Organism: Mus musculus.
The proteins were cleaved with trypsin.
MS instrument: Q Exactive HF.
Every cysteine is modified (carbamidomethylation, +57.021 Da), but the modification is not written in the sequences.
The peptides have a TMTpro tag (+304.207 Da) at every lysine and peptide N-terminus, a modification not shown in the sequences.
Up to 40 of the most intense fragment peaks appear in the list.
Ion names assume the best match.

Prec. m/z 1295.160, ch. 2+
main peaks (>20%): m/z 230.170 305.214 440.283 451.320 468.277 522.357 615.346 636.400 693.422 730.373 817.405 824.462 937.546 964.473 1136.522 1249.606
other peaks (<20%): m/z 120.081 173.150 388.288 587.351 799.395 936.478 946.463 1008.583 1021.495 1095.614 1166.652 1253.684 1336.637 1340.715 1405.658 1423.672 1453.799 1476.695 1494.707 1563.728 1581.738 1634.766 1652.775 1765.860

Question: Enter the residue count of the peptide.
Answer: A total of 19 residues.

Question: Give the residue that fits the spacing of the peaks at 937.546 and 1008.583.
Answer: Subtraction gives 71.037, which matches the residue mass of alanine (A) (71.037).

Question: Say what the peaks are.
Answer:
immonium F 120.081
intact tag 305.214
a1 440.283
y1 451.320
b1 468.277
y2 522.357
a2 587.351
b2 615.346
y3 636.400
y4 693.422
b3 730.373
b4-H2O 799.395
b4 817.405
y5 824.462
a5 936.478
y6 937.546
b5-H2O 946.463
b5 964.473
y7 1008.583
b6 1021.495
y8 1095.614
b7 1136.522
y9 1166.652
b8 1249.606
y10 1253.684
b9 1336.637
y11 1340.715
b10-H2O 1405.658
b10 1423.672
y12 1453.799
b11-H2O 1476.695
b11 1494.707
b12-H2O 1563.728
b12 1581.738
b13-H2O 1634.766
b13 1652.775
b14 1765.860

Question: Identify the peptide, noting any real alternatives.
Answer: YFDSFGDLSSASAIMGNAK
Reliability: secure
Alternatives: n/a